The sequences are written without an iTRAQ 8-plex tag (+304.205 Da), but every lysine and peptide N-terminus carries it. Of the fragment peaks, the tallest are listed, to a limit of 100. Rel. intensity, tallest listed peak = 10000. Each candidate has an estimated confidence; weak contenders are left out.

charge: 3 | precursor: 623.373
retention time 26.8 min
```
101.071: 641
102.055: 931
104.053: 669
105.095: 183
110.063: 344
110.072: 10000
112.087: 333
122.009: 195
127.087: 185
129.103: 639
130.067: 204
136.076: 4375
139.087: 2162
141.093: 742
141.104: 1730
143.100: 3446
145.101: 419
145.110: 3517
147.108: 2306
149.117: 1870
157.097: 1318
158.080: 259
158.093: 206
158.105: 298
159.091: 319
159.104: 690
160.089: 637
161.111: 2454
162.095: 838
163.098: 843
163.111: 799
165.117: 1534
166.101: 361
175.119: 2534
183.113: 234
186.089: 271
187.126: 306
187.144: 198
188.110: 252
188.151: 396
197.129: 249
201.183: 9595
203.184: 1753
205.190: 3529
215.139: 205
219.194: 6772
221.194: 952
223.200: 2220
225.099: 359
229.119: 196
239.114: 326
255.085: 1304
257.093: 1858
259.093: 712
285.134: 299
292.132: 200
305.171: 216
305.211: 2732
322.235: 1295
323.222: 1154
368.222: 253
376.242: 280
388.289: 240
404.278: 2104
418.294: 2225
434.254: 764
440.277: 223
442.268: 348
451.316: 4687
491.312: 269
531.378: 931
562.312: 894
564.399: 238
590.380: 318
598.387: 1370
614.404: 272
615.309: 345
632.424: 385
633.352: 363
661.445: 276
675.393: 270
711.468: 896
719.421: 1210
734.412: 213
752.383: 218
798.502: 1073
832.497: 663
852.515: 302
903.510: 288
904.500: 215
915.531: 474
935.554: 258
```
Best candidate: VSVELTHSLFK (prob. 0.99)
PTMs: only the fixed ones
Bonds covered: 10 of 10
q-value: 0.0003
Residues the ladder does not order: none
Fragment annotation: 102.055 -> immonium E, 110.072 -> immonium H, 305.211 -> whole tag, 404.278 -> b1, 451.316 -> y1, 491.312 -> b2, 590.380 -> b3, 598.387 -> y2, 711.468 -> y3, 719.421 -> b4, 798.502 -> y4, 832.497 -> b5, 915.531 -> b6-H2O, 935.554 -> y5

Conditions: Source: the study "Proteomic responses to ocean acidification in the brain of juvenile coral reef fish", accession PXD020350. The sample was sourced from Acanthochromis polyacanthus. Sample conditions: material: whole brain; time: juvenile, 5 weeks old; extract: protein, tryptic peptides, SCX fractionated; mixed channels: control and elevated CO2 (short-term, long-term, inter-generational) for sensitive and tolerant parental phenotypes. Digestion was done with trypsin. Analysis was carried out on Q Exactive HF.